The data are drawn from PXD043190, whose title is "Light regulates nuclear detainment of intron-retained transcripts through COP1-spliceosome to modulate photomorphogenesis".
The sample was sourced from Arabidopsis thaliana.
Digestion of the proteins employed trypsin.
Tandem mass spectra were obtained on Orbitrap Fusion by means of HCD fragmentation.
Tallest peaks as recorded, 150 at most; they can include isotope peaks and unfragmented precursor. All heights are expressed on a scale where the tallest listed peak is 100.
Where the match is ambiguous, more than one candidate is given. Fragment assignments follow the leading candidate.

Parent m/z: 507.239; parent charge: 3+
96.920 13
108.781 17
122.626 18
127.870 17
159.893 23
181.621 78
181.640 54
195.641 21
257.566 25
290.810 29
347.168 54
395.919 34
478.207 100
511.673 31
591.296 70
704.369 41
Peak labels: 478.207 (y4), 591.296 (y5), 347.168 (y3), 704.369 (y6)
Match: DSAENLGELLMGDR
Match probability: 90%
Mods: none | Formula: C61H102N18O25S | Theoretical neutral mass: 1518.6984 Da | Precursor neutral mass: 1518.695 Da | Order taken from the database: D1-E8, G12-R14